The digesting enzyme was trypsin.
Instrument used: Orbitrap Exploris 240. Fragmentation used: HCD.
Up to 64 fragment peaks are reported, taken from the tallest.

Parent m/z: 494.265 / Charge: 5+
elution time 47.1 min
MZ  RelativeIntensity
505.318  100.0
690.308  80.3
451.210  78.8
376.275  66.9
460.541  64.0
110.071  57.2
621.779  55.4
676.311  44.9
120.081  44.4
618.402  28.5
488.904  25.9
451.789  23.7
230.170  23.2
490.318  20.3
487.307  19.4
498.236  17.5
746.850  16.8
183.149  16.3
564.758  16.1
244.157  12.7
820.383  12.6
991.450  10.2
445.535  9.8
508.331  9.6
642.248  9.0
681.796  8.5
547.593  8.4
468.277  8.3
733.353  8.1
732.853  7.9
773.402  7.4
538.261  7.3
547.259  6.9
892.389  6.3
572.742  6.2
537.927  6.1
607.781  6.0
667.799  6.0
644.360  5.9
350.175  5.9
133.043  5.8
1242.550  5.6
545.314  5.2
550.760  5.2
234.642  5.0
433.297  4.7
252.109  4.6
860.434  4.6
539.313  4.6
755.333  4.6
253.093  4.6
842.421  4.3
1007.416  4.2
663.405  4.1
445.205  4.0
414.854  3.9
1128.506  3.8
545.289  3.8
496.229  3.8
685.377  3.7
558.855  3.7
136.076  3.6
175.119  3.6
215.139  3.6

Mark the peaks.
376.275 is y1 +K(tmt) | 505.318 is y2 +E | 618.402 is y3 +L | 468.277 is b2 +(tmt)-TH | 234.642 is b2^2 | 539.313 is b3 +A | 350.175 is b4^2 +C(cam) | 991.450 is b6 +YE | 496.229 is b6^2 | 1128.506 is b7 +H | 564.758 is b7^2 | 1242.550 is b8 +N | 621.779 is b8^2 | 414.854 is b8^3 | 690.308 is b9^2 +H | 460.541 is b9^3 | 746.850 is b10^2 +I | 498.236 is b10^3 | 820.383 is b11^2 +F | 547.259 is b11^3 | 487.307 is y2-18 | 244.157 is y2-18^2 | 681.796 is b9-17^2 | 252.109 is HN internal | 110.071 is immonium H | 120.081 is immonium F | 133.043 is immonium C(cam) | 136.076 is immonium Y | 230.170 is cleaved tag | 547.593 is b11^3 isotope

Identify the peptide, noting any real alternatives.
(tmt)-THAC(cam)YEHNHIFPLLEK(tmt)
Assignment confidence: 99%